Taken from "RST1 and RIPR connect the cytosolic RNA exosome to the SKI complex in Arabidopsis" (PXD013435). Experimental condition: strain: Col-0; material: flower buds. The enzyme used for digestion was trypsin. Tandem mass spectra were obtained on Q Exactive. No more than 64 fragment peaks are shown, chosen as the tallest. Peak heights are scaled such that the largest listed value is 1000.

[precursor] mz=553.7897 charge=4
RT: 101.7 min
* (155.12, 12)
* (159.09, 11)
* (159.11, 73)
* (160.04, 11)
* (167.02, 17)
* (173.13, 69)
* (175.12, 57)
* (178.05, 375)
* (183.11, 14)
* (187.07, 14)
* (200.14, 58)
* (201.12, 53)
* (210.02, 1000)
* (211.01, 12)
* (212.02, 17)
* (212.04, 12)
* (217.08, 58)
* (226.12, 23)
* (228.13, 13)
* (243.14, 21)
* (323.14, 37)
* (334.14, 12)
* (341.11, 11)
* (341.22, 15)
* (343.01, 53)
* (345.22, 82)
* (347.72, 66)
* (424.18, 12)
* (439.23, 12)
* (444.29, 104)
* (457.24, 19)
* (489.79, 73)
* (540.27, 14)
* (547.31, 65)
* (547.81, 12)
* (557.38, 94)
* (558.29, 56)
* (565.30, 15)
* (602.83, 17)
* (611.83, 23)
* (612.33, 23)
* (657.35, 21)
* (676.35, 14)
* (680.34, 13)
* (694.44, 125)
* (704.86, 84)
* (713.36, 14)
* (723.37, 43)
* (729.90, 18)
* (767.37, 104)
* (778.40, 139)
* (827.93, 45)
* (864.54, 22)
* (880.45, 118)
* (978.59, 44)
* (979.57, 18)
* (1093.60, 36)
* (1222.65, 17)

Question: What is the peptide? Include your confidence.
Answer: VTDNKVFGEEDGGGIHIVGIR
Match probability: 99%

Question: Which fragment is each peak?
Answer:
173.13 → a(2)
175.12 → y(1)
183.11 → b(2)-H2O
201.12 → b(2)
228.13 → GGI internal
334.14 → FGE internal
345.22 → y(3)
347.72 → y(6)^2
444.29 → y(4)
457.24 → DNKV internal
489.79 → y(10)^2
540.27 → b(5)-H2O
547.31 → y(11)^2
557.38 → y(5)
558.29 → b(5)
602.83 → y(12)-H2O^2
611.83 → y(12)^2
612.33 → y(12)^2 13C
657.35 → b(6)
676.35 → y(13)^2
694.44 → y(6)
704.86 → y(14)^2
778.40 → y(15)^2
827.93 → y(16)^2
864.54 → y(8)
978.59 → y(10)
1093.60 → y(11)
1222.65 → y(12)

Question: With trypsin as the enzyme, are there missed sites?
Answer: The sequence shows 1: after K5.

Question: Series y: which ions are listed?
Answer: y1, y3, y4, y5, y6, y8, y10, y11, y12, y13, y14, y15 and y16.

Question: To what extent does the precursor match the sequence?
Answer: m/z (calc) = 553.7894; error = +0.6 ppm.